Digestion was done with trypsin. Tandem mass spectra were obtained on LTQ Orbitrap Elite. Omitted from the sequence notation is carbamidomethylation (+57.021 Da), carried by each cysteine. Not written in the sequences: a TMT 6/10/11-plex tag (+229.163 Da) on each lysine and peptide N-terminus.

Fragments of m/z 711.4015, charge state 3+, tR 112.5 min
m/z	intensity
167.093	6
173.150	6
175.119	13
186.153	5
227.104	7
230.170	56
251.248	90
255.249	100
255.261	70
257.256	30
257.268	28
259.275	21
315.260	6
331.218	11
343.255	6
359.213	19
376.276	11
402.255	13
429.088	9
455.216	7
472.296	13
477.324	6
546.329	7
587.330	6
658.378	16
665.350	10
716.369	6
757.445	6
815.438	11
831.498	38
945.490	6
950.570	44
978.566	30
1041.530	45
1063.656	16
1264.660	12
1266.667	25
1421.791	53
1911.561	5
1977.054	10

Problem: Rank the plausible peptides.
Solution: DKEFIPEVELQGNR, good

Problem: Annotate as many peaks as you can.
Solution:
175.12  y1
230.17  whole tag
546.33  b5++
587.33  y5
716.37  y6
815.44  y7
831.50  b3
950.57  a4
978.57  b4
1041.53  y9

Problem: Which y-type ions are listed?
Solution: y1, y5, y6, y7 and y9.

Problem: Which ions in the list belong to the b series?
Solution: b3, b4 and b5.

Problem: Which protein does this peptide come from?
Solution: Prothrombin (A0A3Q2CDX6), residues 247 to 260.